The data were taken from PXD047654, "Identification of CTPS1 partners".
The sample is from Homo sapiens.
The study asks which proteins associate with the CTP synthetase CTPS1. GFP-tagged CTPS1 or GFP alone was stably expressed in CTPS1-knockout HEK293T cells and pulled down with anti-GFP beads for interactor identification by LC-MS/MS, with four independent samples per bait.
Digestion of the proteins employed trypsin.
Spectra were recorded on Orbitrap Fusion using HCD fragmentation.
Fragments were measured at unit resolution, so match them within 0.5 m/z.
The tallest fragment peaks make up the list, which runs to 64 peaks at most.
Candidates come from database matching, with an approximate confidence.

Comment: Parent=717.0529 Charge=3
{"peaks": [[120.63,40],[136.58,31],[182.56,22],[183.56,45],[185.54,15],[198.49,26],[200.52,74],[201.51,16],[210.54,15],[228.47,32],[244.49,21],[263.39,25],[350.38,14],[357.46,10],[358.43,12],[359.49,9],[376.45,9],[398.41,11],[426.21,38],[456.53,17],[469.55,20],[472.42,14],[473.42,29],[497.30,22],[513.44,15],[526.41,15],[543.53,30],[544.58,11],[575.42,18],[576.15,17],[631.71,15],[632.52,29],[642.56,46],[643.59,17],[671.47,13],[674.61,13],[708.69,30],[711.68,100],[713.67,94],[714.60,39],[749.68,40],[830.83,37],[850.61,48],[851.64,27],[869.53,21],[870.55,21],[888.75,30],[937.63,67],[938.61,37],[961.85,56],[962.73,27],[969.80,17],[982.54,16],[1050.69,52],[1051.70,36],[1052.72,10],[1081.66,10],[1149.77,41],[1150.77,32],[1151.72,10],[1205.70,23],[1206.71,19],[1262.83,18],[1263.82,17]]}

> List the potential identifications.
QVFDYAYIVLSHAVSPLAR
Conf.: 99%

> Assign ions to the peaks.
456.53 -> y4, 469.55 -> y9(2+), 472.42 -> b4-H2O, 473.42 -> b4-NH3, 543.53 -> y5, 544.58 -> y5 isotope, 575.42 -> y11(2+), 642.56 -> y6, 643.59 -> y6 isotope, 674.61 -> y18(3+), 713.67 -> y13(2+) or y7, 830.83 -> y15(2+), 850.61 -> y8, 851.64 -> y8 isotope, 869.53 -> b7-H2O, 937.63 -> y9, 938.61 -> y9 isotope, 961.85 -> y17(2+), 982.54 -> b8-H2O, 1050.69 -> y10, 1051.70 -> y10 isotope, 1081.66 -> b9-H2O, 1149.77 -> y11, 1150.77 -> y11 isotope, 1262.83 -> y12, 1263.82 -> y12 isotope

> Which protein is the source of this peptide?
Terminal nucleotidyltransferase 4A (TENT4A, Q5XG87), residues 502 to 520.

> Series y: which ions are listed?
y4, y5, y6, y8, y9, y10, y11, y12, y15, y17 and y18.